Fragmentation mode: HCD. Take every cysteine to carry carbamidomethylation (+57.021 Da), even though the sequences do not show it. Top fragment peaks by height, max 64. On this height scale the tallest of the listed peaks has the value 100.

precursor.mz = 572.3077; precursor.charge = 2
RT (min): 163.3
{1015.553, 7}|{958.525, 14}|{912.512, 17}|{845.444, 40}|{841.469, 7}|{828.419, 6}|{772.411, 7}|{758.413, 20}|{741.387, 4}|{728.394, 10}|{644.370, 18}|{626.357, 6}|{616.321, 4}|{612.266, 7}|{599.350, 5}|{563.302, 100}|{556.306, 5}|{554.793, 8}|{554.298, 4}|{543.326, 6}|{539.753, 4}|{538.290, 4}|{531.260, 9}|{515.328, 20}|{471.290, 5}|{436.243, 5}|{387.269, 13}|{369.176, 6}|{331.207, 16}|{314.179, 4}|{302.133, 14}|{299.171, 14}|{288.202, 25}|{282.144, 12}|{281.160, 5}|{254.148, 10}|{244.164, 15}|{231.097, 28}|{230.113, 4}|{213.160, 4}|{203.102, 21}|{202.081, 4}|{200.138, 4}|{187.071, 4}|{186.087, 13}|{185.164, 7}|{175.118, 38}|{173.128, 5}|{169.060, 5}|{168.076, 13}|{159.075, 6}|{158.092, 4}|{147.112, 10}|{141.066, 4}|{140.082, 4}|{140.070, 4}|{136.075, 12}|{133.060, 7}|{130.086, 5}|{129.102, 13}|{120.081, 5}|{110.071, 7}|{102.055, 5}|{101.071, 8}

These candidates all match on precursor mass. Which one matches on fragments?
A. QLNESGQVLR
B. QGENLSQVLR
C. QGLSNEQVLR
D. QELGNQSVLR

C = QGLSNEQVLR. The matched b and y ions number 5 for A, 7 for B, 11 for C and 4 for D.

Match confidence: 0.99
Peak identities: 101.071 a1, 102.055 immonium E, 158.092 a2, 168.076 b2-H2O, 169.060 b2-NH3, 175.118 y1, 185.164 int VL-CO, 186.087 b2, 202.081 int SN, 213.160 int VL, 281.160 b3-H2O, 282.144 b3-NH3, 288.202 y2, 299.171 b3, 314.179 y5-NH3^2, 369.176 b4-NH3, 387.269 y3, 515.328 y4, 563.302 precursor-H2O^2, 612.266 b6-NH3, 626.357 y5-H2O, 644.370 y5, 741.387 y6-NH3, 758.413 y6, 828.419 y7-NH3, 845.444 y7, 958.525 y8, 1015.553 y9
Likely interfering peptide: TEALEQGGLPK/2 at m/z 571.80, with 147.112 y1, 231.097 b2, 244.164 y2, 302.133 b3, 471.290 y5, 599.350 y6, 728.394 y7, 841.469 y8, 912.512 y9